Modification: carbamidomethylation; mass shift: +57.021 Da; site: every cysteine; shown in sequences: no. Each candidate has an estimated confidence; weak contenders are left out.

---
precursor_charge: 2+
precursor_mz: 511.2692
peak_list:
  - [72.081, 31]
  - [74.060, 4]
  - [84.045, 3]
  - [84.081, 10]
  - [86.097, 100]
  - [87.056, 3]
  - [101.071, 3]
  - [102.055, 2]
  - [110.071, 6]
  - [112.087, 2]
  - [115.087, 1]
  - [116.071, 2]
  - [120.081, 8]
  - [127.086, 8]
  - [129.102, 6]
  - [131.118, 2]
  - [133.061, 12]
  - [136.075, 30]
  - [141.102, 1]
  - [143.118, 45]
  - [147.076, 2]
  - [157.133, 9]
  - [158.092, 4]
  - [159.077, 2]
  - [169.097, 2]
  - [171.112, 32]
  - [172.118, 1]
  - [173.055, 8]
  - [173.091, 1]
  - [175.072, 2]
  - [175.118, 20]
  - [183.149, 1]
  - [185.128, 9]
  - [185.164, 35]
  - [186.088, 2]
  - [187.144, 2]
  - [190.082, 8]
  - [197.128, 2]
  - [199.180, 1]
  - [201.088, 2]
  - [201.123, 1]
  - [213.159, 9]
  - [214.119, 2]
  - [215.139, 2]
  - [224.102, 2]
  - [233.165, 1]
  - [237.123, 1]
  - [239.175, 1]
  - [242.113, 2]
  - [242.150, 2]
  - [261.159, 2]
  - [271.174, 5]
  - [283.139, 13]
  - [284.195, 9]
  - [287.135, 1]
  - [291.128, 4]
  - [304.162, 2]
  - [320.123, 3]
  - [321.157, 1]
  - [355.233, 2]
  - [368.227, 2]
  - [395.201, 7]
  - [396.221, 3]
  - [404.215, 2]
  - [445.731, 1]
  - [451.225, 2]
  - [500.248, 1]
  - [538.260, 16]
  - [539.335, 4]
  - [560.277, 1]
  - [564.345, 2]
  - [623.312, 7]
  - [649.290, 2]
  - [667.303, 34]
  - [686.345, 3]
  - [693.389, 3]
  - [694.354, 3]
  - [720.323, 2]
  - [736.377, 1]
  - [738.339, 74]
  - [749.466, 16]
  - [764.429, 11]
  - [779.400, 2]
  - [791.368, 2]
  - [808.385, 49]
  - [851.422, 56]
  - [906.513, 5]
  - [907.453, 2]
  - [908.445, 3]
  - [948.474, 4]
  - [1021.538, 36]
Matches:
  AVIAESFER, 99%
Elemental formula: C45H72N12O15
Share of listed intensity explained: 61%
Source protein: Aconitate hydratase A (acnA, Q9I3F5)
Organism: Pseudomonas aeruginosa
Order not fixed by the main ion series: A1-V2
Fragment assignments: imm(L/I) at 86.097 | y(6) at 738.339 | y(7) at 851.422 | a(2) at 143.118 | int VI-CO at 185.164 | y(5) at 667.303 | b(2) at 171.112 | imm(V) at 72.081 | y(1) at 175.118 | y(4) at 538.260 | int VI at 213.159 | int IA at 185.128 | int IA-CO at 157.133 | b(3) at 284.195 | imm(F) at 120.081 | y(1)-NH3 at 158.092 | imm(E-H2O) at 84.045 | imm(E) at 102.055 | y(2) at 304.162 | y(3) at 451.225 | b(4) at 355.233 | int AE at 201.088 | y(6)-H2O at 720.323 | y(5)-H2O at 649.290 | imm(R-NH3) at 112.087 | y(2)-NH3 at 287.135 | b(2) 13C at 172.118 | int AE-CO at 173.091

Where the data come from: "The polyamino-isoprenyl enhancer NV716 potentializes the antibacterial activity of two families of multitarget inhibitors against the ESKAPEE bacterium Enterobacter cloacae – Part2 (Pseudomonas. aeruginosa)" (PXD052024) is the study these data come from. Sample organism: Pseudomonas aeruginosa BWHPSA046. Proteins were digested with trypsin. MS used: Q Exactive Plus. Note that fragments of known charge are reported as if singly charged.